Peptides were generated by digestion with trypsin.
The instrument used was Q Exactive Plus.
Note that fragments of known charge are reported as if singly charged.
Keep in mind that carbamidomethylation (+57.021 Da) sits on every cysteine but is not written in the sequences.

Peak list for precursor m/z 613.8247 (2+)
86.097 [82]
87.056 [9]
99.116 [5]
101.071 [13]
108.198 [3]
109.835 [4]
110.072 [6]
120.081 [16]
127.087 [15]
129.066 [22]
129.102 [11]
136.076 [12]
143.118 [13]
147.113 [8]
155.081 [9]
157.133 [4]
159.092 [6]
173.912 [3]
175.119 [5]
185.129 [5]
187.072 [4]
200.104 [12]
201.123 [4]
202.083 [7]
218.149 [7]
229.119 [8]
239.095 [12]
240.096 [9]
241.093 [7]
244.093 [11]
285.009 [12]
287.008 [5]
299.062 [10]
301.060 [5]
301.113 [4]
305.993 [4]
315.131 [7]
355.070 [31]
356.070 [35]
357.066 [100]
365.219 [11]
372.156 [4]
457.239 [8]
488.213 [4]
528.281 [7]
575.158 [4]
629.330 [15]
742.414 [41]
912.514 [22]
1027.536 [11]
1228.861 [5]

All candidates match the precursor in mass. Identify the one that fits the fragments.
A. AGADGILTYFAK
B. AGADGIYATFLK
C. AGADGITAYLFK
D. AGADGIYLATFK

Answer: A (AGADGILTYFAK). Counting the matched b and y ions gives 12 for A, 8 for B, 8 for C and 8 for D.

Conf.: 99%
What each peak is: 147.11 y1 | 218.15 y2 | 365.22 y3 | 528.28 y4 | 629.33 y5 | 742.41 y6 | 912.51 y8 | 1027.54 y9 | 129.07 b2 | 200.10 b3 | 315.13 b4 | 372.16 b5 | 129.10 y1-H2O | 201.12 y2-NH3 | 101.07 a2 | 187.07 int. AD | 244.09 int. GAD | 301.11 int. GADG | 86.10 imm L/I | 120.08 imm F | 136.08 imm Y